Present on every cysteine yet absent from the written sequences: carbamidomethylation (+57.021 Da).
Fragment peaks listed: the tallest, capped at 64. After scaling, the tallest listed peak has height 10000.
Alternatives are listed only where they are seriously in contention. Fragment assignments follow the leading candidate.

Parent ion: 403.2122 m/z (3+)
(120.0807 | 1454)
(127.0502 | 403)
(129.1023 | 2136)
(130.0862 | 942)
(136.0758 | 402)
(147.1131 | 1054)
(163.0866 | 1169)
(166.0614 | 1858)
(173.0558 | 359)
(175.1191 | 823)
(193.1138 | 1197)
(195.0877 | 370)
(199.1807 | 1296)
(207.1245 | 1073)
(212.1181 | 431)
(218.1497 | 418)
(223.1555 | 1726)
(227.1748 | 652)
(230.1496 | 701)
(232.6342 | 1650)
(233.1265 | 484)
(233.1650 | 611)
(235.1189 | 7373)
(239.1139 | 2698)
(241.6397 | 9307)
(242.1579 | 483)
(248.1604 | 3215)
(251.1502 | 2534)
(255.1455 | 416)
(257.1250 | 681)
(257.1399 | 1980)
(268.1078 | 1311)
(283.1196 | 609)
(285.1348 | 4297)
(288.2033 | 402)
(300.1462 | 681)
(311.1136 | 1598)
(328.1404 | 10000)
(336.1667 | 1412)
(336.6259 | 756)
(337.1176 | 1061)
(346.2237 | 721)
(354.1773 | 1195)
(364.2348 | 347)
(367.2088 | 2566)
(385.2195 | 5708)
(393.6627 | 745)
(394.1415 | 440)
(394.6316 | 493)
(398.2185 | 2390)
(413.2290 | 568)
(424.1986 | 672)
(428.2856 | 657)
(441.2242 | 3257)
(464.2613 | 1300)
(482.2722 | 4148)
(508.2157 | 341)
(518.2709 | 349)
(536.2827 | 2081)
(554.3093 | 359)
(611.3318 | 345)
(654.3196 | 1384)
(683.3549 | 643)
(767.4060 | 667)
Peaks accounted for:
* 120.0807 = imm. F
* 129.1023 = y_1-H2O
* 130.0862 = y_1-NH3
* 147.1131 = y_1
* 163.0866 = a_1
* 173.0558 = internal GD
* 193.1138 = y_3^2
* 199.1807 = internal LL-CO
* 207.1245 = internal PH-CO
* 223.1555 = internal HL-CO
* 227.1748 = internal LL
* 230.1496 = y_2-H2O
* 232.6342 = y_4-H2O^2
* 233.1265 = y_4-NH3^2
* 235.1189 = internal PH
* 239.1139 = internal HT
* 241.6397 = y_4^2
* 248.1604 = y_2
* 251.1502 = internal HL
* 300.1462 = a_2
* 328.1404 = b_2
* 336.1667 = internal PHT
* 364.2348 = internal HLL
* 367.2088 = y_3-H2O
* 385.2195 = y_3
* 413.2290 = a_3
* 441.2242 = b_3
* 464.2613 = y_4-H2O
* 482.2722 = y_4
* 554.3093 = b_4
* 611.3318 = b_5
* 654.3196 = y_6
* 767.4060 = y_7
Proposed peptide: (carb)-FHLLGDPHTK (99%)
Mods: carbamylation on the N-terminus
Chemical formula: C55H82N16O15
Monoisotopic mass: 1206.6146 Da
Error: +0.2 ppm
Share of listed intensity explained: 71%
Backbone bonds with an ion: 8 of 9
Taxon: Homo sapiens
Residues whose order the peaks leave open: F1-H2

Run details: Taxonomy: Homo sapiens. Experimental condition: clinical group: histologically normal; time: adult; material: monocytes; extract: basic reversed-phase peptide fractionation; method: basic reversed-phase fractionation, LTQ Orbitrap Elite; fraction: 22. The digest was prepared with trypsin. Precursor fragmentation: HCD.